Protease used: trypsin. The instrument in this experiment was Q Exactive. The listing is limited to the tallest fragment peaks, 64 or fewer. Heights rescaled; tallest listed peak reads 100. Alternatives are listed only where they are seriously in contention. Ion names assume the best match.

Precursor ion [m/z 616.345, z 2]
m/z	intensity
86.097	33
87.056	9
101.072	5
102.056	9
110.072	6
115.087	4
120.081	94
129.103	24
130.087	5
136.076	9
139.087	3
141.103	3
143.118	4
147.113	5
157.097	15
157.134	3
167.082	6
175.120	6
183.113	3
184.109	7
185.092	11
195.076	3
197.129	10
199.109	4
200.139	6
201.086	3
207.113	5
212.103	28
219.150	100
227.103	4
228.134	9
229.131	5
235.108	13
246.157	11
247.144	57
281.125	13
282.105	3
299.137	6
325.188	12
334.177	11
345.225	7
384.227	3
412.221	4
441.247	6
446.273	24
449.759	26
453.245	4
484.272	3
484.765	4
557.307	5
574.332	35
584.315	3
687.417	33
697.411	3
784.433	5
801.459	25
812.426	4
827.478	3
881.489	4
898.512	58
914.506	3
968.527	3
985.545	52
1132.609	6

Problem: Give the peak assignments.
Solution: 86.097 -> Imm-L/I, 87.056 -> Imm-N, 101.072 -> Imm-Q, 120.081 -> Imm-F, 157.097 -> int(SP-CO), 167.082 -> int(SP-H2O), 184.109 -> int(PN-CO), 185.092 -> int(SP), 200.139 -> int(NL-CO), 207.113 -> int(FS-CO), 212.103 -> int(PN), 219.150 -> a2, 228.134 -> int(NL), 229.131 -> b2-H2O, 235.108 -> int(FS), 246.157 -> y2, 247.144 -> b2, 281.125 -> int(SPN-H2O), 299.137 -> int(SPN), 325.188 -> int(PNL), 334.177 -> b3, 345.225 -> y3, 412.221 -> int(SPNL), 441.247 -> y8-NH3++, 446.273 -> y4, 449.759 -> y8++, 453.245 -> int(PNLQ), 484.272 -> y9-H2O++, 484.765 -> y9-NH3++, 557.307 -> y5-NH3, 574.332 -> y5, 687.417 -> y6, 784.433 -> y7-NH3, 801.459 -> y7, 881.489 -> y8-NH3, 898.512 -> y8, 968.527 -> b9-H2O, 985.545 -> y9, 1132.609 -> y10

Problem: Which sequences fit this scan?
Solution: VFSPNLQTVRA
Match confidence: 99%

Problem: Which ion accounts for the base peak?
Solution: That's a2 at m/z 219.150, in other words the first 2 residues (VF), charge 1+, minus CO.

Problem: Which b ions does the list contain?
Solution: b2 and b3.

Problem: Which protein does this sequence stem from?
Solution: Large ribosomal subunit protein bL28 (rpmB, A0A0K2GBJ7), residues 28 to 38.

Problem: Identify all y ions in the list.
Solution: y2, y3, y4, y5, y6, y7, y8, y9 and y10.